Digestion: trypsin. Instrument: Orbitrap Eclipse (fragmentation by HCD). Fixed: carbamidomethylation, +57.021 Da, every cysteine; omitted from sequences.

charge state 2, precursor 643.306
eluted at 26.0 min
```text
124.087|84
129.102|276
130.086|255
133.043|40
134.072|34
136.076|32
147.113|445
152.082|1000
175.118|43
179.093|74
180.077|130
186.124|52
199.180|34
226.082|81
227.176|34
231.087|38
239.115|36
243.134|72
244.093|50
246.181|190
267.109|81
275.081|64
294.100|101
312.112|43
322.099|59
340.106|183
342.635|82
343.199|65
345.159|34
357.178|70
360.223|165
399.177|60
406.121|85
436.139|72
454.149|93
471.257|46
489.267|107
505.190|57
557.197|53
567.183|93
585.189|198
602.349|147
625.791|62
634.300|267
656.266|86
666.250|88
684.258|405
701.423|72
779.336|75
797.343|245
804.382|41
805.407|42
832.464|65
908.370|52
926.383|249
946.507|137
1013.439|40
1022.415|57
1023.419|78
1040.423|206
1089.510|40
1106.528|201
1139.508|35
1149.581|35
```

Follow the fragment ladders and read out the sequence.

The precursor at m/z 643.306, charge 2+, has a neutral mass of 1284.597 Da.

We read the y series from the C-terminus, starting from water plus a proton (19.018):
y1 147.113: +128.095 = K
y2 246.181: +99.068 = V
y3 360.223: +114.042 = N
y4 489.267: +129.044 = E
y5 602.349: +113.082 = L/I
y6 701.423: +99.074 = V
y7 832.464: +131.041 = M
y8 946.507: +114.043 = N
y9 1106.528: +160.021 = C(+57.02)
Remaining mass between the last y ion and MH+: 179.08 = H with the terminal +42.01

For the b series, read from the N-terminus and start from a proton (1.007):
b1 180.077: +179.070 = H with the terminal +42.01
b2 340.106: +160.029 = C(+57.02)
b3 454.149: +114.043 = N
b4 585.189: +131.040 = M
b5 684.258: +99.069 = V
b6 797.343: +113.085 = L/I
b7 926.383: +129.040 = E
b8 1040.423: +114.040 = N
b9 1139.508: +99.085 = V
From the last b ion to the whole peptide (MH+ - H2O): 128.09 = K

Match: (+42.01)-HCNMVLENVK, calculated mass 1284.595 Da. Note that the steps do not separate L from I.

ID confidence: probable
Fragment matches:
129.102 y1-H2O
130.086 y1-NH3
133.043 imm(C(cam))
147.113 y1
152.082 a1
180.077 b1
226.082 internal-EN-H2O
243.134 internal-LE
244.093 internal-EN
246.181 y2
275.081 internal-CN
312.112 a2
322.099 b2-H2O
340.106 b2
342.635 b5++
343.199 y3-NH3
345.159 internal-NMV
357.178 internal-LEN
360.223 y3
399.177 b6++
406.121 internal-CNM
436.139 b3-H2O
454.149 b3
471.257 y4-H2O
489.267 y4
505.190 internal-CNMV
557.197 a4
567.183 b4-H2O
585.189 b4
602.349 y5
634.300 p-H2O++
656.266 a5
666.250 b5-H2O
684.258 b5
701.423 y6
779.336 b6-H2O
797.343 b6
832.464 y7
908.370 b7-H2O
926.383 b7
946.507 y8
1022.415 b8-H2O
1040.423 b8
1089.510 y9-NH3
1106.528 y9
1139.508 b9